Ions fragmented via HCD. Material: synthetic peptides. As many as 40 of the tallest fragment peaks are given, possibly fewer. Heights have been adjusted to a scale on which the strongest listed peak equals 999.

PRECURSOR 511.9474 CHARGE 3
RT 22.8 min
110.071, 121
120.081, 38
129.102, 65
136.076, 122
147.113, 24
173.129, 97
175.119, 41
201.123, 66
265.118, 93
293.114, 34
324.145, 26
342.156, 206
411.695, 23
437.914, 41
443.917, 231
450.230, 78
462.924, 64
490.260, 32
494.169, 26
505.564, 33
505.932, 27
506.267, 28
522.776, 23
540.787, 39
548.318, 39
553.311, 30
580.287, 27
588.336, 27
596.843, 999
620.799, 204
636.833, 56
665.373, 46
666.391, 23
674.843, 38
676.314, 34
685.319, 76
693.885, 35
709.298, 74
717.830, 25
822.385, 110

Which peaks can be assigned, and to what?
y_1 +R at 175.12 | y_5 at 553.31 | y_6 +I at 666.39 | y_10++ at 548.32 | y_11++ +P at 596.84 | y_12++ +H at 665.37 | y_12+++ at 443.92 | y_13++ +G at 693.89 | y_13+++ at 462.92 | b_3 +FGH at 342.16 | y_11-NH3++ at 588.34 | b_3-H2O at 324.15 | precursor-NH3+++ at 506.27 | H immonium at 110.07 | F immonium at 120.08

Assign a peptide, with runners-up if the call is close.
FGHPSSVRIPPPSR
How sure: 0.99